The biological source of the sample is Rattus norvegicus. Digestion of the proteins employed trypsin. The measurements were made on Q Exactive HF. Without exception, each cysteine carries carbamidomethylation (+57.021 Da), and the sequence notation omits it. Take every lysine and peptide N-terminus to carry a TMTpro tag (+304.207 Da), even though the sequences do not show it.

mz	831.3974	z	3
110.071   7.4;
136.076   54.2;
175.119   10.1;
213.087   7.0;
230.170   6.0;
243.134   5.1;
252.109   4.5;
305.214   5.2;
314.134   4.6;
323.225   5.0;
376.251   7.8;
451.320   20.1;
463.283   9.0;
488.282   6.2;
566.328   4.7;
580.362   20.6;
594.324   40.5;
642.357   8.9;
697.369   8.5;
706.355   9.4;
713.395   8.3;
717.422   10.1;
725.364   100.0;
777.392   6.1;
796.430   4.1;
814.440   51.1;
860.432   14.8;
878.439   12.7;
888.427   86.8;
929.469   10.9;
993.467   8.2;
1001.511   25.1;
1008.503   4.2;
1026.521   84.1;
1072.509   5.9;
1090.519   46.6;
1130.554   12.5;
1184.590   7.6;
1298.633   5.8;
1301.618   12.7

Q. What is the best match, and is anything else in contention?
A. ASMMYLENGTPDTAAM(+15.99)ALER, very high, 99%

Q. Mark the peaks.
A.
  136.076 imm. Y
  175.119 y1
  213.087 internal PD
  243.134 internal LE
  305.214 tag ion
  314.134 internal TPD
  376.251 b1
  463.283 b2
  488.282 y4
  566.328 a3
  594.324 b3
  642.357 y6-CH4SO
  697.369 a4
  706.355 y6
  713.395 y7-CH4SO
  725.364 b4
  777.392 y7
  814.440 y8-CH4SO
  860.432 y8-H2O
  878.439 y8
  888.427 b5
  929.469 y9-CH4SO
  993.467 y9
  1001.511 b6
  1026.521 y10-CH4SO
  1072.509 y10-H2O
  1090.519 y10
  1130.554 b7
  1184.590 y12-CH4SO
  1298.633 y13-CH4SO
  1301.618 b9